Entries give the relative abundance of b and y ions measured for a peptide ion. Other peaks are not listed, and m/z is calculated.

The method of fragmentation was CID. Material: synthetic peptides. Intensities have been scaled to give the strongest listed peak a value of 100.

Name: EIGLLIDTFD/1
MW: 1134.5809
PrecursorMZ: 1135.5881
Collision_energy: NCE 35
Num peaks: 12
413.239 4 b4
497.188 4 y4
526.324 10 b5
610.272 9 y5
639.408 27 b6
723.356 12 y6
754.435 17 b7
836.440 6 y7
855.482 48 b8
893.461 19 y8
1002.551 100 b9
1006.546 7 y9

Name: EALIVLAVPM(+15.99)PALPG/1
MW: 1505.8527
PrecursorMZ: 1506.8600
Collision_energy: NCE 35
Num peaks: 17
454.266 3 y5
526.324 28 b5
639.408 2 b6
698.354 100 y7
710.445 18 b7
797.423 9 y8
809.513 55 b8
868.460 5 y9
906.566 1 b9
981.544 3 y10
1053.601 15 b10
1080.612 2 y11
1150.654 1 b11
1221.691 11 b12
1306.780 3 y13
1334.775 82 b13
1431.828 2 b14

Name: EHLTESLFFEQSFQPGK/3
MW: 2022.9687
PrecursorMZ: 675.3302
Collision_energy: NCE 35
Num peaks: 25
204.134 1 y2
301.187 43 y3
396.206 1 y7++
429.246 6 y4
479.237 2 b8++
534.261 4 y9++
552.772 2 b9++
576.314 7 y5
610.283 2 b5
617.293 6 b10++
663.346 18 y6
664.338 6 y11++
697.315 1 b6
724.838 7 b12++
791.405 4 y7
798.372 7 b13++
810.399 3 b7
862.402 100 b14++
879.441 2 y15++
910.928 2 b15++
920.447 3 y8
939.439 5 b16++
957.468 5 b8
1067.516 1 y9
1104.536 2 b9

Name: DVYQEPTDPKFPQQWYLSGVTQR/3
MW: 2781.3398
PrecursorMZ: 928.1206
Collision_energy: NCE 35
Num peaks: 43
378.166 2 b3
404.225 5 y3
462.251 1 y8++
503.294 2 y4
506.225 4 b4
555.291 2 y9++
560.315 12 y5
619.320 3 y10++
635.267 21 b5
647.347 18 y6
660.809 1 b11++
683.349 2 y11++
709.335 1 b12++
731.875 9 y12++
732.320 11 b6
760.431 15 y7
773.365 1 b13++
805.410 6 y13++
833.368 4 b7
837.394 11 b14++
869.457 3 y14++
917.984 50 y15++
923.495 3 y8
948.395 5 b8
975.497 3 y16++
1011.965 19 b16++
1026.021 3 y17++
1045.447 2 b9
1068.507 14 b17++
1074.547 100 y18++
1109.574 10 y9
1112.023 4 b18++
1139.069 18 y19++
1140.534 10 b19++
1173.542 1 b10
1190.068 10 b20++
1203.098 8 y20++
1237.632 3 y10
1240.592 2 b21++
1284.630 4 y21++
1304.621 2 b22++
1320.611 5 b11
1545.722 2 b13

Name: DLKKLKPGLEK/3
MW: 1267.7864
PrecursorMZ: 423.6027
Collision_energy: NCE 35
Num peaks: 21
147.113 11 y1
229.118 5 b2
272.160 50 y5++
336.208 3 y6++
357.213 3 b3
363.747 32 b6++
389.239 5 y3
392.750 8 y7++
412.274 32 b7++
446.261 11 y4
456.797 34 y8++
485.308 5 b4
497.326 8 b9++
520.845 100 y9++
543.314 66 y5
561.848 37 b10++
577.387 3 y10++
598.392 11 b5
671.409 3 y6
726.487 8 b6
784.493 8 y7

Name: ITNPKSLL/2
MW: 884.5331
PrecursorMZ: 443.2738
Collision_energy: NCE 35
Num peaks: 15
132.102 5 y1
215.139 47 b2
245.186 3 y2
329.182 11 b3
336.208 12 y6++
377.727 6 b7++
386.732 5 y7++
426.235 8 b4
460.313 3 y4
554.330 1 b5
557.366 48 y5
641.362 3 b6
671.409 100 y6
754.446 32 b7
772.456 14 y7

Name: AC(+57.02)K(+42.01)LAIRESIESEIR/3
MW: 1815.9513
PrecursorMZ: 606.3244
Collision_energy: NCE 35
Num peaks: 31
232.075 6 b2
288.203 11 y2
373.706 2 y6++
402.181 15 b3
417.246 5 y3
428.247 6 b7++
492.768 13 b8++
504.278 23 y4
515.265 8 b4
536.284 26 b9++
559.794 27 y9++
586.302 7 b5
592.826 13 b10++
616.336 15 y10++
633.320 45 y5
651.854 41 y11++
657.348 13 b11++
699.386 14 b6
700.864 5 b12++
708.396 53 y12++
746.404 17 y6
765.385 5 b13++
793.449 100 y13++
821.927 3 b14++
833.436 7 y7
855.487 1 b7
873.464 2 y14++
962.479 3 y8
984.530 2 b8
1071.562 5 b9
1184.646 2 b10

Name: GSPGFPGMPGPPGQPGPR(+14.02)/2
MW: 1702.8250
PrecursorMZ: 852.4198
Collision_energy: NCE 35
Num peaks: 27
438.738 1 y9++
440.262 11 y4
446.203 10 b5
487.264 11 y10++
543.256 2 b6
552.785 1 y11++
568.320 1 y5
600.278 2 b7
625.342 3 y6
629.822 58 y13++
703.356 7 y14++
722.394 3 y7
731.318 28 b8
731.867 6 y15++
780.393 100 y16++
819.447 23 y8
823.909 10 y17++
828.371 3 b9
876.469 4 y9
885.392 2 b10
973.521 93 y10
1104.562 3 y11
1161.583 3 y12
1258.636 46 y13
1264.578 8 b14
1462.726 2 y15
1515.705 1 b17

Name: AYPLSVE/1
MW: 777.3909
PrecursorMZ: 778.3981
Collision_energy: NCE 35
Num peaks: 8
332.160 2 b3
334.161 2 y3
445.245 7 b4
447.245 1 y4
532.277 16 b5
544.298 100 y5
631.345 68 b6
707.361 4 y6

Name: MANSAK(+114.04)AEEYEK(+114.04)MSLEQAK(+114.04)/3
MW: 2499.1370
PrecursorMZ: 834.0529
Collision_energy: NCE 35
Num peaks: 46
261.156 31 y1
317.128 6 b3
332.193 30 y2
359.171 2 b6++
394.690 1 b7++
404.160 6 b4
459.211 1 b8++
460.251 11 y3
475.197 12 b5
523.732 2 b9++
581.798 14 y8++
589.294 29 y4
605.264 4 b10++
646.319 6 y9++
669.785 4 b11++
702.378 26 y5
717.335 28 b6
727.851 12 y10++
788.372 19 b7
789.410 66 y6
790.854 76 b12++
792.372 14 y11++
856.374 19 b13++
856.893 8 y12++
892.412 17 y13++
899.890 18 b14++
917.415 17 b8
920.451 42 y7
956.432 44 b15++
1013.481 61 y14++
1020.954 35 b16++
1046.457 26 b9
1049.000 30 y15++
1084.983 53 b17++
1092.516 31 y16++
1120.502 100 b18++
1149.537 57 y17++
1162.589 15 y8
1185.056 22 y18++
1209.521 12 b10
1291.631 5 y9
1338.563 18 b11
1454.694 3 y10
1580.701 2 b12
1711.741 2 b13
1712.780 1 y12

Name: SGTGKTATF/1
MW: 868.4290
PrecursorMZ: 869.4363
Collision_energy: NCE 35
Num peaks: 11
267.134 1 y2
303.130 3 b4
431.225 33 b5
439.219 5 y4
532.273 48 b6
567.314 18 y5
603.310 83 b7
624.335 16 y6
704.357 100 b8
725.383 10 y7
782.404 1 y8